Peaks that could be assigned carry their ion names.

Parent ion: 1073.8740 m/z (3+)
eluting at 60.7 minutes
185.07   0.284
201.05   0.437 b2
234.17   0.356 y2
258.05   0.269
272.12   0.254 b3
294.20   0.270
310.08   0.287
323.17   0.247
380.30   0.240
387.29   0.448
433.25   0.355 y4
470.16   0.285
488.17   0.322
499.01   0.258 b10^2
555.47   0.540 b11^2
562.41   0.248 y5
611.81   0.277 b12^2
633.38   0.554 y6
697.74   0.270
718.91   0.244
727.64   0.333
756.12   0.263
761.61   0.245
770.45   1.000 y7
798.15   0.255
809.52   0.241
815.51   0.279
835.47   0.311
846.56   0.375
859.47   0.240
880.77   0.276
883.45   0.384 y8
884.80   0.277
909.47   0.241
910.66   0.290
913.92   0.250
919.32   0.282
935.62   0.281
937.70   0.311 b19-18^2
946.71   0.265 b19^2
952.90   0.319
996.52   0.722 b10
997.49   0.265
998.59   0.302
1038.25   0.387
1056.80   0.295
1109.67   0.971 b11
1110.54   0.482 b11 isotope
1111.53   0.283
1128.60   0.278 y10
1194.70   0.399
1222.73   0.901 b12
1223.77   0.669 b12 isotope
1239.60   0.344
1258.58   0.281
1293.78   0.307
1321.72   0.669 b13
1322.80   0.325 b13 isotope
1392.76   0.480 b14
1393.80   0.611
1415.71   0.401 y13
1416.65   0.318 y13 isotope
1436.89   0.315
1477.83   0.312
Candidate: AEAADLRPGDIIVAINGQSAENMLHAEAQSK
Match probability: 98%
Alternatives: -
PTMs: none
Theoretical neutral mass: 3218.5990 Da
Mass error: +0.4 ppm
Intensity explained: 49%
Bond coverage: 16 of 30
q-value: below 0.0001
Protein: PDZ and LIM domain protein 2 (Pdlim2, Q8R1G6)
Species: Mus musculus
Observed mass: 3218.600 Da
Residues whose order the peaks leave open: A1-E2, A4-D10, I15-Q18, A20-E21, N22-M23, A28-Q29, S30-K31

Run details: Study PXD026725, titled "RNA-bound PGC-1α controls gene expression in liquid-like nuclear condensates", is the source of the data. The sample comes from Mus musculus. Proteins were subjected to digestion with trypsin. Fragments were measured at unit resolution, so match them within 0.5 m/z.